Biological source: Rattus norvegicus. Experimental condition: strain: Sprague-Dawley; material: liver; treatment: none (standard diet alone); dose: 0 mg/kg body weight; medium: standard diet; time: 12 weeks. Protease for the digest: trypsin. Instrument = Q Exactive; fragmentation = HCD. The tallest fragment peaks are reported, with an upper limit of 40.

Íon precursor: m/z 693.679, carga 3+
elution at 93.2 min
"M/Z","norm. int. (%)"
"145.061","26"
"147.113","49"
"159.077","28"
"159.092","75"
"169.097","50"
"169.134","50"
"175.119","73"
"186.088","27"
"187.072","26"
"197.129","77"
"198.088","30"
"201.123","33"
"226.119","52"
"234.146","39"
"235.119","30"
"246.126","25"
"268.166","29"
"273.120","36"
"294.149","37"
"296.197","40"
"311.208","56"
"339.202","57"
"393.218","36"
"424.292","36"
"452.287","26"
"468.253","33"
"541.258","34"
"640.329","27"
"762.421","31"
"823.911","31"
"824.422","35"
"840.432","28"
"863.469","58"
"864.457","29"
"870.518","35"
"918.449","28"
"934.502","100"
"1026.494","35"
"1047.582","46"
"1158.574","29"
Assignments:
175.119 → y_1 +R
840.432 → y_7
1026.494 → y_8 +W
823.911 → y_13^2
273.120 → y_2-17
159.092 → W immonium
Peptide call: FPSTPSHWLWGHDLKDR (confidence 90%)
Modified residues: none
Molecular formula: C97H135N27O25
Calculated monoisotopic mass: 2078.0122 Da
Intensity explained: 17%
Measured neutral mass: 2078.015 Da
Order taken from the database: F1-T4, P5-L9, G11-D16
Likely co-fragmented peptide: LGPALATGNVVVM(ox)K (2+, m/z 693.39): y_1 147.113, b_3 268.166, y_2 294.149, b_4 339.202, y_3 393.218, b_5 452.287, y_7 762.421, y_8 863.469, y_9 934.502, y_10 1047.582